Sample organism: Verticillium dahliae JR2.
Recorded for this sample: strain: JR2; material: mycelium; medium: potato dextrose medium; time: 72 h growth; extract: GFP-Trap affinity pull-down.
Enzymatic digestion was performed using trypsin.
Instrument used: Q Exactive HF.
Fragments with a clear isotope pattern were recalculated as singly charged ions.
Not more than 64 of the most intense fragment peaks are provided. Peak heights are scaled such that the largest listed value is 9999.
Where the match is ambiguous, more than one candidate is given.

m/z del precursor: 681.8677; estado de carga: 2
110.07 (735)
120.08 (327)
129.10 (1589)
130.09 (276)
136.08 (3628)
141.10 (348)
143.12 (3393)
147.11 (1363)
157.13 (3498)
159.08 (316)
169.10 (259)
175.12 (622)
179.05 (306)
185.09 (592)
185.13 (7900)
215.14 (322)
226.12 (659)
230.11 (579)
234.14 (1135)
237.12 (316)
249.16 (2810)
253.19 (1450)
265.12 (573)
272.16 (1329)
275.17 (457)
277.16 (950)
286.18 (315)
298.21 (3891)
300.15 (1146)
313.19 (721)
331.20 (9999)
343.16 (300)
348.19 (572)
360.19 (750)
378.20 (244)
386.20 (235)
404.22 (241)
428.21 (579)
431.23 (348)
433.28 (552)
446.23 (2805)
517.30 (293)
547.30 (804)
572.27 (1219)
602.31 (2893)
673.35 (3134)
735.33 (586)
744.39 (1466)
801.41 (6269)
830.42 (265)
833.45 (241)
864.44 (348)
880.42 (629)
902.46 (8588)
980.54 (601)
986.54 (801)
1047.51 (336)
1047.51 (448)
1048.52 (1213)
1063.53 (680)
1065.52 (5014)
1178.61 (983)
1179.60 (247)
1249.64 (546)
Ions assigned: 147.11 is y1; 234.14 is y2; 331.20 is y3; 446.23 is y4; 602.31 is y6; 673.35 is y7; 744.39 is y8; 801.41 is y9; 902.46 is y10; 1065.52 is y11; 1178.61 is y12; 1249.64 is y13; 185.13 is b2; 298.21 is b3; 129.10 is y1-H2O; 130.09 is y1-NH3; 313.19 is y3-H2O; 428.21 is y4-H2O; 1047.51 is y11-H2O; 157.13 is a2; 159.08 is int(TG); 185.09 is int(PS); 230.11 is int(TGA); 237.12 is int(YT-CO); 249.16 is int(LY-CO); 265.12 is int(YT); 277.16 is int(LY); 343.16 is int(AGVD); 348.19 is int(ALY); 360.19 is int(LYT-H2O); 378.20 is int(LYT); 136.08 is imm Y
Call: LALYTGAAGVDPSK, very high
PTMs: none
Chemical formula: C61H99N15O20
Theoretical neutral mass: 1361.7191 Da
Intensity explained: 78%
Bonds covered: 12 of 13
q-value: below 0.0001
Neutral mass: 1361.721 Da